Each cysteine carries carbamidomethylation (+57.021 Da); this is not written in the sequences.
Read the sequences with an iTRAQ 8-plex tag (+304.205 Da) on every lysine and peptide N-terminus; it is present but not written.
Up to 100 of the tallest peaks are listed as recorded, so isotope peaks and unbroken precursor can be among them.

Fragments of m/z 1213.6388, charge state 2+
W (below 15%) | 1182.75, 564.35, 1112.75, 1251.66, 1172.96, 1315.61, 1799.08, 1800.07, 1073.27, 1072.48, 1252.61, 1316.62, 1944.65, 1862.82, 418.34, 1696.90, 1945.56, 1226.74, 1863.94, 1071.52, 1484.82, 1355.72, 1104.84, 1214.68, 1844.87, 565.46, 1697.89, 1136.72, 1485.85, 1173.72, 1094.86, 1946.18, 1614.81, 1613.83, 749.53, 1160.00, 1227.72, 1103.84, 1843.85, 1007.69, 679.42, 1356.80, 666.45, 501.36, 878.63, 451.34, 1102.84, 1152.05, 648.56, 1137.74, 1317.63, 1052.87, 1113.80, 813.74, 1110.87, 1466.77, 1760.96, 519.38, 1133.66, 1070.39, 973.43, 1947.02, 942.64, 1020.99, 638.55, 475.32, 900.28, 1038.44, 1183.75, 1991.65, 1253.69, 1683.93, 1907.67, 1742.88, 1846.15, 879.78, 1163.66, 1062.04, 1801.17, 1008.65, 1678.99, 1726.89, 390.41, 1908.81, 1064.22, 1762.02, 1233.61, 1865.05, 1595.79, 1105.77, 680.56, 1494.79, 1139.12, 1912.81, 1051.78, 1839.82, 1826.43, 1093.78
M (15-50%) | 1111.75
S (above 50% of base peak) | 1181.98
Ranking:
1. LTFM[Oxidation]EEEDKDLYIR - 99%
Bond coverage: 7 of 13 | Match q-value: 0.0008 | Neutral mass: 2425.263 Da
Assignments:
418.34  b1
564.35  y4
565.46  y4+i
1071.52  b6
1111.75  y6
1112.75  y6+i
1226.74  y7
1227.72  y7+i
1315.61  b8
1316.62  b8+i
1355.72  y8
1356.80  y8+i
1484.82  y9
1485.85  y9+i
1613.83  y10
1614.81  y10+i
1844.87  b10-H2O
1862.82  b10
1863.94  b10+i

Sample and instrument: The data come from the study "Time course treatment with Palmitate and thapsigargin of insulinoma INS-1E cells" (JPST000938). Biological source: Rattus rattus. Sample details: material: INS-1E insulinoma cells; strain: INS-1E. Protein cleavage by trypsin. Acquisition: CID on LTQ Orbitrap Velos. Fragments were measured at unit resolution, so match them within 0.5 m/z.